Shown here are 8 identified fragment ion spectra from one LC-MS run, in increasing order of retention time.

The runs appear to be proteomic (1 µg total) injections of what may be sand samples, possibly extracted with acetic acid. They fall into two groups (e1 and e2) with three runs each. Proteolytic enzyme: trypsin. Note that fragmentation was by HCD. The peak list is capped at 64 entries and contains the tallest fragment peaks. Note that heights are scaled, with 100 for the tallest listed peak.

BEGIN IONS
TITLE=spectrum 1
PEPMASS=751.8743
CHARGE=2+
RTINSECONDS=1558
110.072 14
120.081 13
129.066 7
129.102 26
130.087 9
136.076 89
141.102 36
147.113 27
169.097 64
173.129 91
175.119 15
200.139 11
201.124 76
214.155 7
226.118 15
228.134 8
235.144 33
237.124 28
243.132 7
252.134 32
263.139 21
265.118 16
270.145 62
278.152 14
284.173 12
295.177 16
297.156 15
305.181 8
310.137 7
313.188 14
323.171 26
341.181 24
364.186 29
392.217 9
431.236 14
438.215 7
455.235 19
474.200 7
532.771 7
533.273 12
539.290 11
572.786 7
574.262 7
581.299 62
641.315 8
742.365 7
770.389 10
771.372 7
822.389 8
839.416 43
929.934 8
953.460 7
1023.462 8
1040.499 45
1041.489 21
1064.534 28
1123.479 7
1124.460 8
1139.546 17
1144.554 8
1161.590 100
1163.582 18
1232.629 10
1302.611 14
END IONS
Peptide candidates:
1. TVYVSNPTWGNHK (confidence 0.99)
Share of listed intensity explained: 39% | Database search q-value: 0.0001 | Neutral mass: 1501.734 Da
Interpreted peaks: imm H at 110.072 | y1-H2O at 129.102 | y1-NH3 at 130.087 | imm Y at 136.076 | y1 at 147.113 | a2 at 173.129 | b2 at 201.124 | y2 at 284.173 | b3 at 364.186 | y4-NH3 at 438.215 | y4 at 455.235 | y5 at 641.315 | y6 at 742.365 | y7-NH3 at 822.389 | y7 at 839.416 | y8 at 953.460 | y9-NH3 at 1023.462 | y9 at 1040.499 | y10 at 1139.546 | y11 at 1302.611

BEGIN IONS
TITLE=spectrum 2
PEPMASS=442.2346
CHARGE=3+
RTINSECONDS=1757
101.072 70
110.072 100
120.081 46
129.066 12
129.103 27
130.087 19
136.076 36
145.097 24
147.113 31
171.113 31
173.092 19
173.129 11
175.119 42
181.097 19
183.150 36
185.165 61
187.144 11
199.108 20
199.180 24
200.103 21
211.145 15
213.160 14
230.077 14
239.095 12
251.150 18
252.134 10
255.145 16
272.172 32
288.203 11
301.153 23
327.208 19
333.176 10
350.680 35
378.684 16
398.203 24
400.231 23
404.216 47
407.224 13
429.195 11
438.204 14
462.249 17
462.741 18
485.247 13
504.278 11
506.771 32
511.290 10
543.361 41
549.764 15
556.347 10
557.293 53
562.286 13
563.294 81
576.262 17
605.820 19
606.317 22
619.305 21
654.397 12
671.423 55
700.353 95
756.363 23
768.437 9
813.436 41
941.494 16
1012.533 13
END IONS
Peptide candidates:
1. LIDNLHDESLR (confidence 0.99)
Share of listed intensity explained: 17% | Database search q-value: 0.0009 | Neutral mass: 1323.682 Da
Interpreted peaks: imm H at 110.072 | y1 at 175.119 | a2 at 199.180 | y2 at 288.203 | y5-H2O^2+ at 301.153 | y6^2+ at 378.684 | y4 at 504.278 | y9^2+ at 549.764 | y5 at 619.305 | y6 at 756.363
Probably mixed in: LPTAQIHYQPR, charge 3, m/z 441.91; its peaks: b2 at 211.145 | y2 at 272.172 | y3 at 400.231 | b5 at 511.290 | y4 at 563.294 | y5 at 700.353 | y6 at 813.436 | y7 at 941.494 | y8 at 1012.533

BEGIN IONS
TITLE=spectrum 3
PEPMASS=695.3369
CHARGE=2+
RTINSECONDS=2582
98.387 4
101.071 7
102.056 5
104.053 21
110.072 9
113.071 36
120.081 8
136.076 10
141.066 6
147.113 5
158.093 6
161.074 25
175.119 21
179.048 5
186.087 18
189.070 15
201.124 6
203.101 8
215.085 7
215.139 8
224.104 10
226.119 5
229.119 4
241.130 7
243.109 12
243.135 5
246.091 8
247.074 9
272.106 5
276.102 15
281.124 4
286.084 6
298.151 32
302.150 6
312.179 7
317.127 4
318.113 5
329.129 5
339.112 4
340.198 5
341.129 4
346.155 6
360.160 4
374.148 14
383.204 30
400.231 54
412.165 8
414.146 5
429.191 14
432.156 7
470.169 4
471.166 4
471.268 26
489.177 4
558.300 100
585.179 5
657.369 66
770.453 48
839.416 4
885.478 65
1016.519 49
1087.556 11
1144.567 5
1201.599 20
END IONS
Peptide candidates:
1. GMGGAMDLVSAPGAR (confidence 0.99)
Share of listed intensity explained: 68% | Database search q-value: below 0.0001 | Neutral mass: 1388.659 Da
Interpreted peaks: imm M at 104.053 | y1-NH3 at 158.093 | a2 at 161.074 | y1 at 175.119 | internal-GGA at 186.087 | b2 at 189.070 | internal-DL-CO at 201.124 | internal-APG at 226.119 | internal-DL at 229.119 | b3 at 246.091 | internal-MD at 247.074 | internal-MGGA at 317.127 | internal-AMD at 318.113 | a5 at 346.155 | internal-MDL at 360.160 | b5 at 374.148 | y4-NH3 at 383.204 | y4 at 400.231 | y5 at 471.268 | y6 at 558.300 | y7 at 657.369 | y8 at 770.453 | y9 at 885.478 | y10 at 1016.519 | y11 at 1087.556 | y13 at 1201.599

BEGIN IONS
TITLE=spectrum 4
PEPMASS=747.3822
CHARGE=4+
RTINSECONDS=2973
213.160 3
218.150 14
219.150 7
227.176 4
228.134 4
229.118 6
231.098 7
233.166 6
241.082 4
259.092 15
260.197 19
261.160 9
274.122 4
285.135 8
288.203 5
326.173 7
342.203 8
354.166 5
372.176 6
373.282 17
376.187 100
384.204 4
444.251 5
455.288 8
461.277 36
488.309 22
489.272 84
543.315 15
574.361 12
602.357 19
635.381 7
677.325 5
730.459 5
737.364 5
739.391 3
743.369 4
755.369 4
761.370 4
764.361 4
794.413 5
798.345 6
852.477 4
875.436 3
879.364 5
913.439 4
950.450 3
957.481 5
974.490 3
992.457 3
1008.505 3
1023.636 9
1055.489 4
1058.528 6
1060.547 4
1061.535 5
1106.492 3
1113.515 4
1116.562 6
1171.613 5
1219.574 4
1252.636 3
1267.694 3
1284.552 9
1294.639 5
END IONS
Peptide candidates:
1. EEIVFHPEIAEHSPTVLTYNHPIDAK (confidence 0.90)
Share of listed intensity explained: 17% | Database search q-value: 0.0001 | Neutral mass: 2985.500 Da
Interpreted peaks: y2 at 218.150 | a2 at 231.098 | b2-H2O at 241.082 | b2 at 259.092 | b3-H2O at 354.166 | b3 at 372.176 | y5 at 543.315 | b6-H2O at 737.364 | b6 at 755.369 | y7 at 794.413 | y8 at 957.481 | y9 at 1058.528 | y20^2+ at 1116.562 | y10 at 1171.613 | b11 at 1294.639

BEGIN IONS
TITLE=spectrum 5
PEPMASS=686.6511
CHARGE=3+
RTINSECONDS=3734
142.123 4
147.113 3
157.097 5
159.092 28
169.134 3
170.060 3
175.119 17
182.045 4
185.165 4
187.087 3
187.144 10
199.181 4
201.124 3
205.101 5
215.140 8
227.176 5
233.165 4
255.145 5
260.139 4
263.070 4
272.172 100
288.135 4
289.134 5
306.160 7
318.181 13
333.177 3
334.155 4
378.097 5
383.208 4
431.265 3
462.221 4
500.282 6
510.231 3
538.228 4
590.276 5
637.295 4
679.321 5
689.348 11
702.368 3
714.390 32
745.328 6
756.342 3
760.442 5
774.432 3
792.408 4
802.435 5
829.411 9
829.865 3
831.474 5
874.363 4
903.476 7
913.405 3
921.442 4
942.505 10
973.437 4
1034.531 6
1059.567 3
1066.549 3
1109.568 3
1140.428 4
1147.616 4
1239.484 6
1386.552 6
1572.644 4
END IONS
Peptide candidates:
1. LTWFVDEGHVEGWDDPR (confidence 0.90)
Share of listed intensity explained: 45% | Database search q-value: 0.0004 | Neutral mass: 2056.931 Da
Interpreted peaks: imm W at 159.092 | y1 at 175.119 | a2 at 187.144 | b2 at 215.140 | y2-NH3 at 255.145 | internal-TW-CO at 260.139 | y2 at 272.172 | internal-TW at 288.135 | internal-WF-CO at 306.160 | internal-WF at 334.155 | b3-H2O at 383.208 | y6 at 745.328 | y7 at 874.363 | y15-H2O^2+ at 913.405 | y8 at 973.437
Probably mixed in: GLFIIDPSQNLR, charge 2, m/z 686.88; its peaks: b3 at 318.181 | b4 at 431.265 | y6 at 714.390 | y8 at 942.505

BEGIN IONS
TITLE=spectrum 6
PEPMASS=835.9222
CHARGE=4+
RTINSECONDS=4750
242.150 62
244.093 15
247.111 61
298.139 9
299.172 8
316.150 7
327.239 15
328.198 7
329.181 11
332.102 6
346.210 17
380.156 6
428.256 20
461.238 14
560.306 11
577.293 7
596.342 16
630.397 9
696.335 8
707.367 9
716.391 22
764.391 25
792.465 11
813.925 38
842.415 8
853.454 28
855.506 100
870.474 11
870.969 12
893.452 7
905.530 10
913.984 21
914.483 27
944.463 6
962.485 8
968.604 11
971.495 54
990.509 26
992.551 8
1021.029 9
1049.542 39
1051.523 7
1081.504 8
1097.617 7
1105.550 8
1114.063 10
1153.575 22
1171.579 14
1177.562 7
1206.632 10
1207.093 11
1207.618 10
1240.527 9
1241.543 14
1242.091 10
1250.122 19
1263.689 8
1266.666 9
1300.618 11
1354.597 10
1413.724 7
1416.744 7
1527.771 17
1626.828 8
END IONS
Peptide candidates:
1. GLAIGNGC[Carbamidomethyl]VSANEGVDSLVNFLYHHGVVDQAK (confidence 0.90)
Share of listed intensity explained: 58% | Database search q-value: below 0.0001 | Neutral mass: 3339.660 Da
Interpreted peaks: b3 at 242.150 | internal-NE at 244.093 | internal-DSL-H2O at 298.139 | internal-DSL at 316.150 | y3-H2O at 328.198 | y3-NH3 at 329.181 | internal-NGC[Carbamidomethyl] at 332.102 | y3 at 346.210 | y4 at 461.238 | y5 at 560.306 | y10^2+ at 577.293 | y12^2+ at 707.367 | y7 at 716.391 | y13^2+ at 764.391 | y14^2+ at 813.925 | b9 at 842.415 | y8 at 853.454 | y15^2+ at 870.474 | y15^2+ isotope at 870.969 | y16^2+ at 913.984 | y16^2+ isotope at 914.483 | y17-H2O^2+ at 962.485 | y17^2+ at 971.495 | y9 at 990.509 | y18^2+ at 1021.029 | y19^2+ at 1049.542 | y20-NH3^2+ at 1105.550 | y20^2+ at 1114.063 | y10 at 1153.575 | y23^2+ at 1250.122 | y11 at 1266.666 | y12 at 1413.724 | y13 at 1527.771 | y14 at 1626.828

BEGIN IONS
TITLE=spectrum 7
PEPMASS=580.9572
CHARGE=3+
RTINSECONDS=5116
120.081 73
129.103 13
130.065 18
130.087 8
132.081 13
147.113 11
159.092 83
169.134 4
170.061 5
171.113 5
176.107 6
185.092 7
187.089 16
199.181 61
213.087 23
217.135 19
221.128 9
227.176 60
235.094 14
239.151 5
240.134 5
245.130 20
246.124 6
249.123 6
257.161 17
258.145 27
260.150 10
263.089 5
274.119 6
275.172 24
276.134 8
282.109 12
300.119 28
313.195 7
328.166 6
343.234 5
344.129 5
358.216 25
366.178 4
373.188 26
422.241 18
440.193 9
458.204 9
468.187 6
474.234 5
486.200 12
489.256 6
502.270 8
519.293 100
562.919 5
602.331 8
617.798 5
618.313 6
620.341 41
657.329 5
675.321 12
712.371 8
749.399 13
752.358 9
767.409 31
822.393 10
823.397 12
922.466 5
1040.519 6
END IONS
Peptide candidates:
1. LLMMPDSWFTPFQK (confidence 0.99)
Share of listed intensity explained: 81% | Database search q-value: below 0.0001 | Neutral mass: 1739.850 Da
Interpreted peaks: imm F at 120.081 | y1-H2O at 129.103 | y1-NH3 at 130.087 | y1 at 147.113 | imm W at 159.092 | internal-PD-CO at 185.092 | a2 at 199.181 | internal-PD at 213.087 | internal-LM-CO at 217.135 | internal-FT-CO at 221.128 | b2 at 227.176 | internal-MM-CO at 235.094 | internal-LM at 245.130 | internal-SW-CO at 246.124 | internal-FT at 249.123 | y2-H2O at 257.161 | y2-NH3 at 258.145 | y4^2+ at 260.150 | internal-MM at 263.089 | internal-SW at 274.119 | y2 at 275.172 | internal-FQ at 276.134 | internal-PDS-H2O at 282.109 | internal-PDS at 300.119 | internal-MPD at 344.129 | b3 at 358.216 | internal-PFQ at 373.188 | y3 at 422.241 | internal-TPFQ at 474.234 | internal-PDSW at 486.200 | b4 at 489.256 | y4-NH3 at 502.270 | y4 at 519.293 | y5-H2O at 602.331 | y10-H2O^2+ at 617.798 | y5 at 620.341 | y6-H2O at 749.399 | y6 at 767.409 | y8 at 1040.519
Probably mixed in: DLHASLDAVFGGNWNK, charge 3, m/z 581.95; its peaks: b3 at 366.178 | y6 at 675.321 | b7 at 752.358 | y7 at 822.393 | b8 at 823.397 | b9 at 922.466

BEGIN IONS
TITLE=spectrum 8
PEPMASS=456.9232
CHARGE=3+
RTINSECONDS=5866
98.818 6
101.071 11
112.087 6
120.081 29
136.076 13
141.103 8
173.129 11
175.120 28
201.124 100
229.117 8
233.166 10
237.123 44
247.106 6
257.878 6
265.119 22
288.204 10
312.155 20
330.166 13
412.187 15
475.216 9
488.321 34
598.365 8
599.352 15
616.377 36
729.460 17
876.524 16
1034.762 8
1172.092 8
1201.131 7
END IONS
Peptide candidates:
1. DITYFIQSLLR (confidence 0.99)
Share of listed intensity explained: 88% | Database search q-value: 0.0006 | Neutral mass: 1367.748 Da
Interpreted peaks: imm Q at 101.071 | imm R-NH3 at 112.087 | imm F at 120.081 | imm Y at 136.076 | y1 at 175.120 | a2 at 201.124 | b2 at 229.117 | internal-TY-CO at 237.123 | internal-TY-H2O at 247.106 | internal-TY at 265.119 | y2 at 288.204 | b3-H2O at 312.155 | b3 at 330.166 | internal-TYF at 412.187 | b4-H2O at 475.216 | y4 at 488.321 | y5-H2O at 598.365 | y5-NH3 at 599.352 | y5 at 616.377 | y6 at 729.460 | y7 at 876.524